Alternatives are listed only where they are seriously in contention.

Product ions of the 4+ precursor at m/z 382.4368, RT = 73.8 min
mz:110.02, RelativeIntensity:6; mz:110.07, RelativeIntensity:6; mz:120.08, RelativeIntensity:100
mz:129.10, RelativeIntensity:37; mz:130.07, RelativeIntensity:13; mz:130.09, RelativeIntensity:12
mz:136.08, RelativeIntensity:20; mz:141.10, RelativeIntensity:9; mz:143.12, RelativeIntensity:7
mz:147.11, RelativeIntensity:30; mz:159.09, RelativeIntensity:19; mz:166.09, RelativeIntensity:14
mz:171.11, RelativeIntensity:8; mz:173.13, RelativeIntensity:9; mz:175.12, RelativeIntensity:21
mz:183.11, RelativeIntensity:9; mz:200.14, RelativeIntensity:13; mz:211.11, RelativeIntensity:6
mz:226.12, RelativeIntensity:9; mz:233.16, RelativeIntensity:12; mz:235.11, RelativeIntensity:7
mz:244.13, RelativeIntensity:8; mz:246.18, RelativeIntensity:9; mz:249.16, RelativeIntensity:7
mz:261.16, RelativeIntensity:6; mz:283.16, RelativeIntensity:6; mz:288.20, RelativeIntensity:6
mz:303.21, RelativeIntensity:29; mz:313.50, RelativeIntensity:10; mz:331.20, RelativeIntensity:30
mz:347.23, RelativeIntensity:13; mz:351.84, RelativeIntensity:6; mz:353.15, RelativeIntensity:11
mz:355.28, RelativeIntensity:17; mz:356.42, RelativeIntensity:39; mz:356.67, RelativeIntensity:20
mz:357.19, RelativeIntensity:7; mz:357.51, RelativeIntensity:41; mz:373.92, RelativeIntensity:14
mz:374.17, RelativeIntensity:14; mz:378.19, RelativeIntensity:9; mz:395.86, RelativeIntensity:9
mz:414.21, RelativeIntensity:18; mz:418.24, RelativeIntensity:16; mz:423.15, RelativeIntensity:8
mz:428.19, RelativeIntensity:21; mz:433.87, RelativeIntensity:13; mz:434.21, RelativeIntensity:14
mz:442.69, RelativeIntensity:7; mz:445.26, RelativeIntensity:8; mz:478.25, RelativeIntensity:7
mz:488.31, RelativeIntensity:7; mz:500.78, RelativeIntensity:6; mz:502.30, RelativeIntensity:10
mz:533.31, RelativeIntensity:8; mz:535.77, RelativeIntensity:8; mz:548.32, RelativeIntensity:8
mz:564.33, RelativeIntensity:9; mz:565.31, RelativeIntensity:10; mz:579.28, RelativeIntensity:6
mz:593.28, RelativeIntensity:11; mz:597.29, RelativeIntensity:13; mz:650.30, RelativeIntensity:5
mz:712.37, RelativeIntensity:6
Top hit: NLNDDKDFFDKR, probability 99%
Chemical formula: C66H99N19O23
Calculated mass: 1525.7161 Da
Error: +1.3 ppm
Matched intensity: 37%
Bond coverage: 10 of 11
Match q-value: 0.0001
From protein: Protein translocation protein SEC63 (SEC63, P14906)
Order taken from the database: N1-L2
Peak annotations: 175.12: y1 +R, 303.21: y2 +K, 418.24: y3 +D, 565.31: y4 +F, 283.16: y4²⁺, 712.37: y5 +F, 414.21: y6²⁺ +D, 478.25: y7²⁺ +K, 535.77: y8²⁺ +D, 357.51: y8³⁺, 593.28: y9²⁺ +D, 395.86: y9³⁺, 650.30: y10²⁺ +N, 433.87: y10³⁺, 211.11: b2-NH3, 200.14: a2, 120.08: immonium F, 434.21: y10³⁺+i

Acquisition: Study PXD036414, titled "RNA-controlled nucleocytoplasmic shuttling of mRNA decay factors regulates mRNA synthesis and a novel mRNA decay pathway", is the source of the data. Taxonomy: Saccharomyces cerevisiae. The sample: treatment: anti-FLAG pull-down (bait Xrn1-FLAG); extract: SDS-PAGE in-gel tryptic digest. Enzymatic digestion was performed using trypsin. Data were collected with HCD fragmentation on Q Exactive.